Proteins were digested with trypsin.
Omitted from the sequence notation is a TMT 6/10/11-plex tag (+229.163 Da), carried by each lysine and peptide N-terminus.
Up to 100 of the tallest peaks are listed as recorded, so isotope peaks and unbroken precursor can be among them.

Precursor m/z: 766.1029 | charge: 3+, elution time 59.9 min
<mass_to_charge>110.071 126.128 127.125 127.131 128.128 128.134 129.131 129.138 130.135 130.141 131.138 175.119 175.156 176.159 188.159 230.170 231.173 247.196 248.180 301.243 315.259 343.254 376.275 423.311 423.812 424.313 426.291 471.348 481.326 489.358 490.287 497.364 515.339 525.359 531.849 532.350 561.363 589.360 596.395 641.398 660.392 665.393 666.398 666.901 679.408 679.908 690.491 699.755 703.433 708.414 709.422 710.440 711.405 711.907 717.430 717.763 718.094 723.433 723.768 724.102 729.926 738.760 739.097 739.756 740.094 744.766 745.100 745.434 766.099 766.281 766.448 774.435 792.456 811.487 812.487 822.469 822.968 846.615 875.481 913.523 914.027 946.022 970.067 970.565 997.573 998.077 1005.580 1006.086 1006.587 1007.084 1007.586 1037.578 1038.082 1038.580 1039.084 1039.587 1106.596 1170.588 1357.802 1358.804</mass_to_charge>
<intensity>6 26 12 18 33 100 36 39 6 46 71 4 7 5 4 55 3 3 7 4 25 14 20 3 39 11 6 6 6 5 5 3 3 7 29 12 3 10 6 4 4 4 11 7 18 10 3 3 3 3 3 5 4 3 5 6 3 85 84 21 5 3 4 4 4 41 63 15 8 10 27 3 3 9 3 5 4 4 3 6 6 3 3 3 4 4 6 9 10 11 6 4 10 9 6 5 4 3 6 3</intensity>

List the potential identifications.
IM[Oxidation]VANTPM[Oxidation]DTDKIK, 0.99

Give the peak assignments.
126.128 reporter; 127.125 reporter; 127.131 reporter; 128.128 reporter; 128.134 reporter; 129.131 reporter; 129.138 reporter; 130.135 reporter; 130.141 reporter; 131.138 reporter; 230.170 tag ion; 231.173 tag ion isotope; 315.259 a1; 343.254 b1; 376.275 y1; 423.812 y3++; 424.313 y3++ isotope; 426.291 b2-CH4SO; 471.348 y2-H2O; 481.326 y4++; 489.358 y2; 490.287 b2; 525.359 b3-CH4SO; 531.849 y5++; 532.350 y5++ isotope; 561.363 a3; 589.360 b3; 596.395 b4-CH4SO; 660.392 b4; 679.408 y8-CH4SO++; 679.908 y8-CH4SO++ isotope; 710.440 b5-CH4SO; 711.405 y8++; 711.907 y8++ isotope; 744.766 prec-CH4SO+++; 745.100 prec-CH4SO+++ isotope; 745.434 prec-CH4SO+++ 2nd isotope; 766.099 prec+++; 774.435 b5; 811.487 b6-CH4SO; 812.487 b6-CH4SO isotope; 846.615 y3; 875.481 b6; 1357.802 y8-CH4SO; 1358.804 y8-CH4SO isotope

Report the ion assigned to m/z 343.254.
m/z 343.254 is assigned as b1, that is, the first residue (I), charge 1+.

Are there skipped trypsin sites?
Yes, 1: after K12.

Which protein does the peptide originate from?
CCT-beta (PF3D7_0306800, O97247), residues 239 to 252.

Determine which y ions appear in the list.
y1, y2, y3, y4, y5 and y8.